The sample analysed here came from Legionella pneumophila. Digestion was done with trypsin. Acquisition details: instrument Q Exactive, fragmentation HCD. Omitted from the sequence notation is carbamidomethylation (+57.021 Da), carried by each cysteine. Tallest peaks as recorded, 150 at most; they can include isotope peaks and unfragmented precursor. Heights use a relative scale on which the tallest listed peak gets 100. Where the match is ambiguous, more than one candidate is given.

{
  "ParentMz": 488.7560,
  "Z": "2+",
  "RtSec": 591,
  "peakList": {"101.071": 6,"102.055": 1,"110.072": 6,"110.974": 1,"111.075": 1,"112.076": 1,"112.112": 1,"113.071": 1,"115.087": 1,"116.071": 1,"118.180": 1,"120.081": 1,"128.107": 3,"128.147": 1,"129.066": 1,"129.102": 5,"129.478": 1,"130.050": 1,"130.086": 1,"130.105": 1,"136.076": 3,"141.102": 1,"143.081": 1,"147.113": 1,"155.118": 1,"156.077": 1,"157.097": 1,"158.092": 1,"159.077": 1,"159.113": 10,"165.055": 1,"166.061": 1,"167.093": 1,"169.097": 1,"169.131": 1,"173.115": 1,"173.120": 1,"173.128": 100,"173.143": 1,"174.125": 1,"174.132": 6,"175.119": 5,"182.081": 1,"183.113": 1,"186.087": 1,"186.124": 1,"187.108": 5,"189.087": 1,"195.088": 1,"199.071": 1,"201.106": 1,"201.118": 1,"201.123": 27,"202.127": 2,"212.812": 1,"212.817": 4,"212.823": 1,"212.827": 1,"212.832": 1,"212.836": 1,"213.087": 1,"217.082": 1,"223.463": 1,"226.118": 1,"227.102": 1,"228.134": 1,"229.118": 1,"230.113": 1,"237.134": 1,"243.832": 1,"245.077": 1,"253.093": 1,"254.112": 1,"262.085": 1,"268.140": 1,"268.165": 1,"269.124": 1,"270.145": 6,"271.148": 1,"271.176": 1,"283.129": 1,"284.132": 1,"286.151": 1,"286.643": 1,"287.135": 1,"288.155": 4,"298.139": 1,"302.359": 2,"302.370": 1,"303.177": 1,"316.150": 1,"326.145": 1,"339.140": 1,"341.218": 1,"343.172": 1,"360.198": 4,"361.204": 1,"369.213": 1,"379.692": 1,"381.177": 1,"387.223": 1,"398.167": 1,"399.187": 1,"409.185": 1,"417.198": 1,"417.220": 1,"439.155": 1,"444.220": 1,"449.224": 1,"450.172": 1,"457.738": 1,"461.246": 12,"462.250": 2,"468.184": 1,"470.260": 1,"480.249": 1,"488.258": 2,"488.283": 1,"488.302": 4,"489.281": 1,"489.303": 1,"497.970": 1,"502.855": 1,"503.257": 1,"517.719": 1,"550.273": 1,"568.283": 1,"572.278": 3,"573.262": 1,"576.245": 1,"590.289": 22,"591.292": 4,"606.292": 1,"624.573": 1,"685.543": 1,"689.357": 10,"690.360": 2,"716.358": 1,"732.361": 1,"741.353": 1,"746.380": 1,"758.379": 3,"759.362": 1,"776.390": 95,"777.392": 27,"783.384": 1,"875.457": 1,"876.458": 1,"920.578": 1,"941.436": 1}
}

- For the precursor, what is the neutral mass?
  The m/z less the proton mass (1.00728), all multiplied by 2, is 975.497 Da.

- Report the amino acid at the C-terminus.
  R, that is, arginine.

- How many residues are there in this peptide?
  9 residues.

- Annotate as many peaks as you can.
  175.12 (y1 +R), 303.18 (y2 +Q), 360.20 (y3 +G), 461.25 (y4 +T), 590.29 (y5 +E), 689.36 (y6 +V), 776.39 (y7 +S), 875.46 (y8 +V), 201.12 (b2 +TV), 288.16 (b3 +S), 387.22 (b4 +V), 158.09 (y1-NH3), 286.15 (y2-NH3), 343.17 (y3-NH3), 444.22 (y4-NH3), 572.28 (y5-H2O), 573.26 (y5-NH3), 286.64 (y5-H2O++), 287.14 (y5-NH3++), 758.38 (y7-H2O), 759.36 (y7-NH3), 379.69 (y7-H2O++), 183.11 (b2-H2O), 270.15 (b3-H2O), 369.21 (b4-H2O), 173.13 (a2), 159.08 (internal-TG), 159.11 (internal-VS-CO), 169.10 (internal-VS-H2O), 186.09 (internal-GQ), 187.11 (internal-VS), 229.12 (internal-VE), 298.14 (internal-SVE-H2O), 316.15 (internal-SVE), 417.20 (internal-SVET), 101.07 (imm. Q), 102.06 (imm. E), 174.13 (a2 iso1), 202.13 (b2 iso1), 271.15 (b3-H2O iso1), 361.20 (y3 iso1), 462.25 (y4 iso1), 591.29 (y5 iso1), 690.36 (y6 iso1), 777.39 (y7 iso1), 876.46 (y8 iso1)

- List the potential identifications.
  TVSVETGQR
Certainty: 0.99

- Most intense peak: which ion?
  Ion a2 is the peak at m/z 173.128: the first 2 residues (TV), charge 1+, minus CO.

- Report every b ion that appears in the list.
  b2, b3 and b4.